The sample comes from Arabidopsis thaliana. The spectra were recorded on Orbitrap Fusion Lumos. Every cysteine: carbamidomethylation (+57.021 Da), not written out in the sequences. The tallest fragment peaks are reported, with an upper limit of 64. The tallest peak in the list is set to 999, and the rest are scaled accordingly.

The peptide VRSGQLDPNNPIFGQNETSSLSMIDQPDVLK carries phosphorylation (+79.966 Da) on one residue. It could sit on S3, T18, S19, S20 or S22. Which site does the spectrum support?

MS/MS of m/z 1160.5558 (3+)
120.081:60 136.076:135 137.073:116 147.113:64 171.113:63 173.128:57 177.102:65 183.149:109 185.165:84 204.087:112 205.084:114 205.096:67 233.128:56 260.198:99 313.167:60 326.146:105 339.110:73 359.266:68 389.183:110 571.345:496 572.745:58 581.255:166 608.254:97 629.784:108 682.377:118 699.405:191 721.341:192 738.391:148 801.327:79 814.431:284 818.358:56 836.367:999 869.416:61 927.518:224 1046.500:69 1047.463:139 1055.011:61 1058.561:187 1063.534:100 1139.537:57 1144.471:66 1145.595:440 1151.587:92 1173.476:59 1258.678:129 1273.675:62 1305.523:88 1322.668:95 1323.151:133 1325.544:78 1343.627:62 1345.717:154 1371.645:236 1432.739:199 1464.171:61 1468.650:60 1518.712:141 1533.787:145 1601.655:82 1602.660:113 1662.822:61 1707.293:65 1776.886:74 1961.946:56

S3 bears the modification, and the peptide is VRS[+79.9663]GQLDPNNPIFGQNETSSLSMIDQPDVLK. For b6 at 721.341, b7 at 836.367 and b12 at 1371.645, S3 gives a match and placement on T18 gives none. A modification at S3 accounts for b7 at 836.367, b12 at 1371.645 and y13 at 1432.739, whereas one at S19 does not. It is S3, and not S20, that fits b7 at 836.367, b12 at 1371.645 and y13 at 1432.739.

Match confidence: 99%
Assigned peaks: 836.367 b7; 571.345 y5; 1145.595 y10; 814.431 y7; 1371.645 b12; 927.518 y8; 1432.739 y13; 721.341 b6; 699.405 y6; 1058.561 y9; 581.255 b10 2+; 1345.717 y12; 738.391 b7-H3PO4; 1533.787 y14; 1518.712 b13; 1047.463 b9; 1258.678 y11; 682.377 y6-NH3; 629.784 b11 2+; 326.146 int. PNN; 1063.534 b10-H3PO4; 260.198 y2; 608.254 b5; 1776.886 y16; 1046.500 y19-NH3 2+; 359.266 y3; 205.096 int. FG; 1144.471 b10-NH3; 177.102 int. FG-CO; 147.113 y1; 1273.675 b12-H3PO4; 1662.822 y15; 1055.011 y19 2+; 120.081 b2-NH3 2+; 572.745 b10-NH3 2+; 818.358 b7-H2O; 1961.946 y18